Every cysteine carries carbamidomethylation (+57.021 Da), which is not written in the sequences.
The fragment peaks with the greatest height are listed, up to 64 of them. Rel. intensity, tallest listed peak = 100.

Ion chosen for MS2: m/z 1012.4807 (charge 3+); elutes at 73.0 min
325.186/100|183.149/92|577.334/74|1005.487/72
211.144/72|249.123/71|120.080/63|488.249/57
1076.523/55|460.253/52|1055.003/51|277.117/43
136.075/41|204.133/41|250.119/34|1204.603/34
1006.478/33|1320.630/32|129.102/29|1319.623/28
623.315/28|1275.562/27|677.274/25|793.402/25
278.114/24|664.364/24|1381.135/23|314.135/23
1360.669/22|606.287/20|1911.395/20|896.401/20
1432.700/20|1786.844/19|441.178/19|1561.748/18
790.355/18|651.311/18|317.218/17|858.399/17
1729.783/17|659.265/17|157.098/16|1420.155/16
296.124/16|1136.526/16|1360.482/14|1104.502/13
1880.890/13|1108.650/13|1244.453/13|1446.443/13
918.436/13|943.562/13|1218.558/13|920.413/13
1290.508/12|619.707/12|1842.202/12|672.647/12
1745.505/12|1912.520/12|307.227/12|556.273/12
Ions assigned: 204.133 is y2, 317.218 is y3, 577.334 is y5, 664.364 is y6, 793.402 is y7, 1005.487 is y9, 1076.523 is y10, 1204.603 is y11, 1006.478 is y18²⁺, 1055.003 is y19²⁺, 1136.526 is y20²⁺, 277.117 is b2, 129.102 is y1-H2O, 651.311 is y12-H2O²⁺, 249.123 is a2, 296.124 is int(PSE-H2O), 314.135 is int(PSE), 325.186 is int(PLN), 441.178 is int(NYY), 488.249 is int(PLNY), 677.274 is int(PSEYAE), 120.080 is imm F, 136.075 is imm Y
Shortlist:
#1 FEPLNYYPSEYAEIDKAPDESPYIGK, 99%
Elemental formula: C141H199N29O46
Cleavages seen: 12 of 25
Protein: Centriolin (CNTRL, Q7Z7A1)
Measured neutral mass: 3034.420 Da

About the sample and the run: The material is from Homo sapiens. Experimental condition: clinical group: histologically normal; time: adult; material: B cells; extract: basic reversed-phase peptide fractionation; method: basic reversed-phase fractionation, LTQ Orbitrap Elite; fraction: 10. The peptides come from proteins digested with trypsin. Method used for fragmentation: HCD.